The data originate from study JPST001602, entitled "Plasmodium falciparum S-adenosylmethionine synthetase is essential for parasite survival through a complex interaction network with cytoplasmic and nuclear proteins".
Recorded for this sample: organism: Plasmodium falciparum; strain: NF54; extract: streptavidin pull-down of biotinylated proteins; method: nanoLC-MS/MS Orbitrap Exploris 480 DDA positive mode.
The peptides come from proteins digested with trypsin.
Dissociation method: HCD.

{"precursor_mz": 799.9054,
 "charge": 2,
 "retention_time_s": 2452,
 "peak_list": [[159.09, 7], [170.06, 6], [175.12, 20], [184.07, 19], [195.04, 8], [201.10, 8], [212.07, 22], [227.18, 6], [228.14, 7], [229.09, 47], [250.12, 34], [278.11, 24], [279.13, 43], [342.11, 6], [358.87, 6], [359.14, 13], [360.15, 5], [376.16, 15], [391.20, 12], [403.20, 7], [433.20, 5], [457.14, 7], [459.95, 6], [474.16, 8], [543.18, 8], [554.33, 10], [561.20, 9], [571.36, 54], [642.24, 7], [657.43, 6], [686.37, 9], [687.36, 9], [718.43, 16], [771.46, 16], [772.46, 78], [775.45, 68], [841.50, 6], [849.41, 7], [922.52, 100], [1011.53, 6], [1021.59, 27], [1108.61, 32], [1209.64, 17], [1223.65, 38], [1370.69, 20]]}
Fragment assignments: y1 175.12, a2 201.10, b2-NH3 212.07, b2 229.09, b3-NH3 359.14, b3 376.16, int. SVFG 391.20, b4-NH3 474.16, y5-NH3 554.33, b5-NH3 561.20, y5 571.36, y6 718.43, y7 775.45, y8 922.52, y9 1021.59, y10 1108.61, y11 1223.65, y12 1370.69
Proposed sequence: NNFDSVFGFPSIVR (firm)
Precursor error: +4.6 ppm
Cleavages seen: 9 of 13
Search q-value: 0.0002
Residues whose order the peaks leave open: P10-V13